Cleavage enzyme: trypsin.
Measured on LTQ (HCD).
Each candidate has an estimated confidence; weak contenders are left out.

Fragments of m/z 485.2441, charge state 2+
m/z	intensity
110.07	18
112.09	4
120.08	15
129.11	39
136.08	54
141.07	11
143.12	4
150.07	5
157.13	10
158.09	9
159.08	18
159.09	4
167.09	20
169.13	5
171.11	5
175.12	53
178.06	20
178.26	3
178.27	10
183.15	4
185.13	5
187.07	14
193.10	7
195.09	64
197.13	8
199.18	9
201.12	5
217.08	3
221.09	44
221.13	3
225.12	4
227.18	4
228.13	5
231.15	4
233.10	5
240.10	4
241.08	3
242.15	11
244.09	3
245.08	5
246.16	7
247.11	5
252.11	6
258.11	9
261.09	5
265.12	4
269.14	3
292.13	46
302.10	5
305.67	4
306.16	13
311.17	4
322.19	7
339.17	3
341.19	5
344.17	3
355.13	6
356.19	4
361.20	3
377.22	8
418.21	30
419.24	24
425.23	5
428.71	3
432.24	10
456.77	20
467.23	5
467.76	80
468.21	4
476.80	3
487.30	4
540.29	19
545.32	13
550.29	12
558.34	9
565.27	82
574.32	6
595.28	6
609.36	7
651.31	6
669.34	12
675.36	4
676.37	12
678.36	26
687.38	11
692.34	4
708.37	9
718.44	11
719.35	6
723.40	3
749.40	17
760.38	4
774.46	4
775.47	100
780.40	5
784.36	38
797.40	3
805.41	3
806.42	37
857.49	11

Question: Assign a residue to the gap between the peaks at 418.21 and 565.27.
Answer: Observed 147.06, residue mass 147.07, matched to phenylalanine (F).

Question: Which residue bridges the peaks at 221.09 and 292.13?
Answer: Gap 71.04: alanine (A), residue mass 71.04.

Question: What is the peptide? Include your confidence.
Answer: {"YGAIFGADR": 0.99}

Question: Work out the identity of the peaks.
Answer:
112.09,Imm-R-NH3
120.08,Imm-F
136.08,Imm-Y
158.09,y1-NH3
175.12,y1
193.10,a2
221.09,b2
242.15,internal GAI
244.09,internal GAD
292.13,b3
418.21,y4
565.27,y5
678.36,y6
749.40,y7
806.42,y8

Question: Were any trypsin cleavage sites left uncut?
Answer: No missed sites.

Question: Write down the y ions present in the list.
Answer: y1, y4, y5, y6, y7 and y8.

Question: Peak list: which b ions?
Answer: b2 and b3.